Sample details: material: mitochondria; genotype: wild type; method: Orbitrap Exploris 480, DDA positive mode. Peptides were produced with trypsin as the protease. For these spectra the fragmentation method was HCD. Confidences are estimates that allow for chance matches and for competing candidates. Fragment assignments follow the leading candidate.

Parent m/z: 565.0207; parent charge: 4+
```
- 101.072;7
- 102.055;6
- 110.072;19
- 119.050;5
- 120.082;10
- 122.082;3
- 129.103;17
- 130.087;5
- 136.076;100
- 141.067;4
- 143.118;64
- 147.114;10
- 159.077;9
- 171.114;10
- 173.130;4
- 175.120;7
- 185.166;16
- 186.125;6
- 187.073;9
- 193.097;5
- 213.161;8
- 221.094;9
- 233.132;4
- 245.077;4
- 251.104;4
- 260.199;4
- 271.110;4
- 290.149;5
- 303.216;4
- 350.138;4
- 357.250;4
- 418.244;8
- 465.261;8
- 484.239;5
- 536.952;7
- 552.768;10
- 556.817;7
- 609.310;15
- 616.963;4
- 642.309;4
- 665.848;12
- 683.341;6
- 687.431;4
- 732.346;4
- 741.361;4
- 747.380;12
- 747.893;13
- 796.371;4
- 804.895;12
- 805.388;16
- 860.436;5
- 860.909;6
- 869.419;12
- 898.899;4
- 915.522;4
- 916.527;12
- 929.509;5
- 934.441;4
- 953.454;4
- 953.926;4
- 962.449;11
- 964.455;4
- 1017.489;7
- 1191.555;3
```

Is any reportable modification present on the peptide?
No, none to report.

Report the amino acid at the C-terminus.
That is lysine (K).

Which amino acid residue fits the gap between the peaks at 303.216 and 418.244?
The difference is 115.028, which corresponds to aspartate (D), residue mass 115.027.

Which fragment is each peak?
147.114  y1 +K
303.216  y2 +R
418.244  y3 +D
484.239  y7++
552.768  y8++ +H
609.310  y9++ +L
665.848  y10++ +I
747.380  y11++ +Y
804.895  y12++ +D
869.419  y13++ +E
962.449  y15++ +GE
171.114  b2 +GI
129.103  y1-H2O
130.087  y1-NH3
796.371  y12-NH3++
860.909  y13-NH3++
953.454  y15-H2O++
953.926  y15-NH3++
143.118  a2
159.077  internal GE-CO
187.073  internal GE
193.097  internal YG-CO
221.094  internal YG
245.077  internal ED
350.138  internal YGE
102.055  immonium E
110.072  immonium H
136.076  immonium Y

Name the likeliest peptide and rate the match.
GIYGEEDYILHYDRDDRK
Confidence: confident
Runners-up: nothing close

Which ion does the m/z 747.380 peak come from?
Ion: y11++. m/z: 747.380. Corresponds to the last 11 residues (YILHYDRDDRK), charge 2+.